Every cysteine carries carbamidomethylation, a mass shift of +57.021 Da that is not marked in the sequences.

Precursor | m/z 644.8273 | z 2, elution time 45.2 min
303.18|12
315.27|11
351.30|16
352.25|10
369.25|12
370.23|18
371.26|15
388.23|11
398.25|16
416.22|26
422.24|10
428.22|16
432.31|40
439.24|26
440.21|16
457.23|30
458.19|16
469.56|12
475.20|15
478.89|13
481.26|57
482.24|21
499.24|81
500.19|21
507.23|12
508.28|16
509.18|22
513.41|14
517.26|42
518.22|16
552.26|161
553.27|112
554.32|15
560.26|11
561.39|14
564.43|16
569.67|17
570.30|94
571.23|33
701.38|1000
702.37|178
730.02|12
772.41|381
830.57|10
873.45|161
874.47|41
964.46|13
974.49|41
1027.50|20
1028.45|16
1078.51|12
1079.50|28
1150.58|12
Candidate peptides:
1. LSNTTAPGDAVSR - 0.90
Elemental formula: C52H89N17O21 | Calculated mass: 1287.6419 Da | Error: -1.4 ppm | Matched intensity: 62% | Bond coverage: 5 of 12 | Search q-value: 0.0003 | Stretches of unproven order: L1-N3, P7-V11, S12-R13
Peak labels: 416.22 (b4), 428.22 (y9-18^2), 440.21 (internal PGDAV), 499.24 (b5-18), 517.26 (b5), 570.30 (b6-18), 701.38 (y7), 772.41 (y8), 873.45 (y9), 974.49 (y10), 1027.50 (b11)

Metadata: Sample details: organism: Bdellovibrio bacteriovorus; material: cells; extract: sucrose gradient top fraction (soluble cytosolic proteins); method: LTQ Orbitrap Velos, CID, 120 min stepped gradient. Cleavage enzyme: trypsin. Fragmentation: CID.